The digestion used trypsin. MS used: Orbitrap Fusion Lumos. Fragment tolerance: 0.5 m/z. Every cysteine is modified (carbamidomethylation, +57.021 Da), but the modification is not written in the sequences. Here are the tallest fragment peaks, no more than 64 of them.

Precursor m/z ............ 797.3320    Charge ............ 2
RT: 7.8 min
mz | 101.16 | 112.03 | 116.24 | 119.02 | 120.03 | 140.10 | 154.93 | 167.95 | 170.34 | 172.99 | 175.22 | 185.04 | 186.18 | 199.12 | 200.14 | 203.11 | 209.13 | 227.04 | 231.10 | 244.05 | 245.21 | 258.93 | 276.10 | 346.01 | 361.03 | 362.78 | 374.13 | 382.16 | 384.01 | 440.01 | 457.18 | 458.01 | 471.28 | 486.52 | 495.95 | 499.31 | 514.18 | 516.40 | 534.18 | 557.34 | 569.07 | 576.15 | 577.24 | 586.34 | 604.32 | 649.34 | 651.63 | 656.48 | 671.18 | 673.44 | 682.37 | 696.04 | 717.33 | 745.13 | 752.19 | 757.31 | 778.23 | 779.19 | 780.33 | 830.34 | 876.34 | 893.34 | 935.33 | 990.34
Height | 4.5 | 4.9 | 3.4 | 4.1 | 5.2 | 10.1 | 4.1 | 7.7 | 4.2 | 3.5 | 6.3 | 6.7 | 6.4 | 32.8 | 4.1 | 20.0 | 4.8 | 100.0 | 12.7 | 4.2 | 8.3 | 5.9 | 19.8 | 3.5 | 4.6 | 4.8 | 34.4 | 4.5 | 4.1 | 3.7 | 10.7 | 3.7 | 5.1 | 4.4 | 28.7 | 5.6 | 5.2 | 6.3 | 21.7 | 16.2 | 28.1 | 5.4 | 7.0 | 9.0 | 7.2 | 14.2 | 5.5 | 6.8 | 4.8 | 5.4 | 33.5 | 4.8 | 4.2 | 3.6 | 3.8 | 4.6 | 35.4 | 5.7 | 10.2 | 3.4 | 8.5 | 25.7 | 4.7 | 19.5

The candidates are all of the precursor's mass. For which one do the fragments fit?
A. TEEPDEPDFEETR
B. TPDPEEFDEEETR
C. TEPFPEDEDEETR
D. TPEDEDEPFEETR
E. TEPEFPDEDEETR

TEPEFPDEDEETR, candidate E. Matches among the b and y ions: 8 for A, 5 for B, 8 for C, 6 for D and 13 for E.

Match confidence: 99%
Annotation:
120.03  imm. F
175.22  y1
203.11  a2
231.10  b2
276.10  y2
457.18  b4
458.01  b4 isotope
495.95  y8++
534.18  y4
586.34  b5-H2O
604.32  b5
649.34  y5
682.37  y11++
778.23  y6
779.19  y6 isotope
876.34  y7-NH3
893.34  y7
990.34  y8